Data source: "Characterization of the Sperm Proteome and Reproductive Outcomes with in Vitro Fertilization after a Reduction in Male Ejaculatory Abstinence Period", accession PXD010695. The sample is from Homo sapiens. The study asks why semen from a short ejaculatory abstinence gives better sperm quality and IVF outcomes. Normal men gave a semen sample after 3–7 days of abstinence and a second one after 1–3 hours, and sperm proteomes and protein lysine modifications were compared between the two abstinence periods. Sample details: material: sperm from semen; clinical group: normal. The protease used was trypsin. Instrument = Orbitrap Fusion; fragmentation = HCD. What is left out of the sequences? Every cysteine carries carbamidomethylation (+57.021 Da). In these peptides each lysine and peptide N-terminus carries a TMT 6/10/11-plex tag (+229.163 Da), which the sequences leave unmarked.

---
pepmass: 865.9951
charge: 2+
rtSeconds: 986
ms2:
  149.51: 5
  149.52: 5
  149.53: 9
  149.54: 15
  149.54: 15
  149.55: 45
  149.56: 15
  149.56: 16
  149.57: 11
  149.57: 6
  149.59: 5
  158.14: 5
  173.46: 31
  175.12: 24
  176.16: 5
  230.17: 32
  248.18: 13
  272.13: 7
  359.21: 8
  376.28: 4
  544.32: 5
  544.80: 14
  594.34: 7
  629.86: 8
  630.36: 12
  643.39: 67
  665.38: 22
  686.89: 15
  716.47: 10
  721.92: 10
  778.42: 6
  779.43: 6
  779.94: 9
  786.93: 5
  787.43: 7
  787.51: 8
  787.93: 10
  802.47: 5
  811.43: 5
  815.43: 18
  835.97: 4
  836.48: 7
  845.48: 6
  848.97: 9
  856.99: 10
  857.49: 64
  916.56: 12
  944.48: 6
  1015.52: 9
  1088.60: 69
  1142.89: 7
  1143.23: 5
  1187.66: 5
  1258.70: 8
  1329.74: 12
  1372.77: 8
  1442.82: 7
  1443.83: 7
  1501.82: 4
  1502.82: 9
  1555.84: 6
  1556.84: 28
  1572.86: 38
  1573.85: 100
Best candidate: EKAEGDVAALNR, probability 99%
Modified residues: only the fixed ones | Chemical formula: C68[13C]8H129N19[15N]2O24 | Monoisotopic mass: 1729.9728 Da | Matched intensity: 49% | Protein's organism: Homo sapiens | Order not shown by the fragments: G5-D6
Fragment annotation: 175.12 y1, 230.17 whole tag, 272.13 y2-NH3, 359.21 b1, 544.32 y5, 544.80 b6^2+, 594.34 b7^2+, 629.86 b8^2+, 643.39 y6, 665.38 b9^2+, 686.89 y11^2+, 716.47 b2, 721.92 b10^2+, 787.51 b3, 815.43 y8, 856.99 prec-H2O^2+, 857.49 prec-NH3^2+, 916.56 b4, 944.48 y9, 1015.52 y10, 1088.60 b6, 1187.66 b7, 1258.70 b8, 1329.74 b9, 1372.77 y11, 1442.82 b10, 1443.83 b10 isotope